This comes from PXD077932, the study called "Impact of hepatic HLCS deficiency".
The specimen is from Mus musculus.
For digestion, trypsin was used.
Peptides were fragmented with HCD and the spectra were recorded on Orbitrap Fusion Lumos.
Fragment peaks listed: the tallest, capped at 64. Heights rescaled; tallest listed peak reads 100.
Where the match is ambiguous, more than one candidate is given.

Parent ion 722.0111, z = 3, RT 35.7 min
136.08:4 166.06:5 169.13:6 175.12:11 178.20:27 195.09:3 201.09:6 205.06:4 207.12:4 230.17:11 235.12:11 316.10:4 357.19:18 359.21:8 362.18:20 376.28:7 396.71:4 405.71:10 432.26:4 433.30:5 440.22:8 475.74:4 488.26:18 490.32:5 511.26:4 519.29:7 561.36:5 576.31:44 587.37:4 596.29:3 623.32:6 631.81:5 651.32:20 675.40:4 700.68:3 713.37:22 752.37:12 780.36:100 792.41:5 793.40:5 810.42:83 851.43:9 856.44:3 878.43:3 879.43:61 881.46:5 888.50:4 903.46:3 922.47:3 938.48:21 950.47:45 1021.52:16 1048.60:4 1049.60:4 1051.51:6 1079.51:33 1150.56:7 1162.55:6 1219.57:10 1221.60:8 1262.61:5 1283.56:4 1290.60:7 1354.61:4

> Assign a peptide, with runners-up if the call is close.
[TMT6plex]-EEYEVAEM[Oxidation]GAPHGSASVR
Match confidence: 99%

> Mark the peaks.
780.36 → b4
810.42 → y8
879.43 → b5
950.47 → b6
576.31 → y6
1079.51 → b7
713.37 → y7
938.48 → y10
651.32 → b3
488.26 → b2
357.19 → y7++
1021.52 → y11-CH4SO
752.37 → a4
230.17 → intact tag
235.12 → int(PH)
175.12 → y1
1219.57 → b9-CH4SO
405.71 → y8++
851.43 → a5
1221.60 → y13-CH4SO
359.21 → b1
1150.56 → y12-CH4SO
519.29 → y5
1290.60 → b10-CH4SO
1162.55 → b8-CH4SO
1051.51 → a7
201.09 → int(AE)
623.32 → a3
793.40 → y8-NH3
792.41 → y8-H2O
881.46 → y9
207.12 → int(PH-CO)
1283.56 → b9
1354.61 → b10
432.26 → y4
205.06 → int(M[Oxidation]G)
396.71 → y8-H2O++
136.08 → Imm-Y
700.68 → p-CH4SO+++
195.09 → int(HG)
922.47 → a6

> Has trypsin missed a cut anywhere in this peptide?
Missed cleavages: none.